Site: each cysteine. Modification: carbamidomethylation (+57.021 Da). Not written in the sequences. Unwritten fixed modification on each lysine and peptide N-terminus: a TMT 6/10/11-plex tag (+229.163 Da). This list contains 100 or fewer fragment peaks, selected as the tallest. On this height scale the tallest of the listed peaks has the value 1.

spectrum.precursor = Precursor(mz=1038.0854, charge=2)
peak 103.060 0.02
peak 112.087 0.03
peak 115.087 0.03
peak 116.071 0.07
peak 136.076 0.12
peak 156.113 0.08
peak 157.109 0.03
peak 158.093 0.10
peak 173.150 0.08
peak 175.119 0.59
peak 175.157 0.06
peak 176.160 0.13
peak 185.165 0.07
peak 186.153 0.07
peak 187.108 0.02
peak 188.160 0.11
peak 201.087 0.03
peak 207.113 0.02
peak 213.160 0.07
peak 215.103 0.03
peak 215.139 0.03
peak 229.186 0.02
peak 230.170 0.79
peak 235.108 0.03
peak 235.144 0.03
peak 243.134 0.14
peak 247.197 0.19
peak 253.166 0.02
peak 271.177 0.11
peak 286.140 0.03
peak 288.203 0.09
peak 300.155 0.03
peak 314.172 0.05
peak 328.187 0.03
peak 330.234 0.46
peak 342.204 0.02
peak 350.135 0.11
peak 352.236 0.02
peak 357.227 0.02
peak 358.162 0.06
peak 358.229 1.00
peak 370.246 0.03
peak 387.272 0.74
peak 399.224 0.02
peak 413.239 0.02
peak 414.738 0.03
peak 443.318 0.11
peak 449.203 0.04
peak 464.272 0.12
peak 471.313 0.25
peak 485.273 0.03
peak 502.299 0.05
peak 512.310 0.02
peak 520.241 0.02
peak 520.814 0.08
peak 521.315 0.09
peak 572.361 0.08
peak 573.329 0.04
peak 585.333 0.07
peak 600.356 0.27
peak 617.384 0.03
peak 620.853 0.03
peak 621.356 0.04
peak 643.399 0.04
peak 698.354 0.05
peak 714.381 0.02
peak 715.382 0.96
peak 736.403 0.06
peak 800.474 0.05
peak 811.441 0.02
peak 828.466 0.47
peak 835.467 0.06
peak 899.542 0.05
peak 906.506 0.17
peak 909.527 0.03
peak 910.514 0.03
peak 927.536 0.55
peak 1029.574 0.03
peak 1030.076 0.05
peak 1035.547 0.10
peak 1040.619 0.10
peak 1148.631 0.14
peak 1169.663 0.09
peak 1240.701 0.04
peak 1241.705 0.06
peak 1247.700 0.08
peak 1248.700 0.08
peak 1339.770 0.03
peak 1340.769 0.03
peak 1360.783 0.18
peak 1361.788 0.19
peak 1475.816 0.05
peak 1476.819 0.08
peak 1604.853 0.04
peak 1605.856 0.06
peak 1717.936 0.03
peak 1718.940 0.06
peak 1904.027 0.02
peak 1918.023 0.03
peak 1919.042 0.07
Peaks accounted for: 112.09 immonium R-17, 136.08 immonium Y, 157.11 y(1)-18, 158.09 y(1)-17, 175.12 y(1), 185.17 LV-28 internal, 187.11 DV-28 internal, 201.09 EA internal, 207.11 YA-28 internal, 213.16 LV internal, 215.10 DV internal, 215.14 LE-28 internal, 230.17 tag ion, 235.11 YA internal, 243.13 LE internal, 271.18 y(2)-17, 286.14 ADV internal, 288.20 y(2), 300.16 EAV internal, 314.17 IEA internal, 328.19 DLV internal, 330.23 a(1), 342.20 VIE internal, 350.14 YAD internal, 358.16 LED internal, 358.23 b(1), 370.25 y(3)-17, 387.27 y(3), 399.22 ADVL internal, 413.24 VIEA internal, 443.32 a(2), 449.20 VYAD internal, 471.31 b(2), 485.27 y(4)-17, 502.30 y(4), 572.36 a(3), 600.36 b(3), 698.35 b(4)-17, 715.38 b(4), 736.40 y(6), 800.47 a(5), 811.44 b(5)-17, 828.47 b(5), 835.47 y(7), 899.54 a(6), 906.51 y(8), 909.53 b(6)-18, 910.51 b(6)-17, 927.54 b(6), 1029.57 parent-17^2, 1030.08 parent-17^2 isotope, 1035.55 y(9), 1040.62 b(7), 1148.63 y(10), 1169.66 b(8), 1240.70 b(9), 1241.71 b(9) isotope, 1247.70 y(11), 1248.70 y(11) isotope, 1339.77 b(10), 1340.77 b(10) isotope, 1360.78 y(12), 1361.79 y(12) isotope, 1475.82 y(13), 1476.82 y(13) isotope, 1604.85 y(14), 1605.86 y(14) isotope, 1717.94 y(15), 1718.94 y(15) isotope
Likeliest peptide: QLEDLVIEAVYADVLR, probability 99%
Molecular formula: C91[13C]4H156N21[15N]O29 | Theoretical neutral mass: 2074.1513 Da | Mass error: +2.4 ppm | Cleavages seen: 14 of 15 | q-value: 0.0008 | Taxon: Mus musculus | Neutral mass: 2074.156 Da | Residues whose order the peaks leave open: Y11-A12

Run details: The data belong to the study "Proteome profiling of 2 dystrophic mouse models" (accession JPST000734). Material from Mus musculus was analysed. Sample details: strain: C57BL/6 background; material: tibialis anterior muscle; health: mixed: healthy and Duchenne muscular dystrophy models; time: 80 weeks of age; multiplexed genotypes: wild type, mdx, mdx52 (3 mice each); fraction: IEF fraction 10. Protein cleavage by trypsin. Measured on Q Exactive (HCD).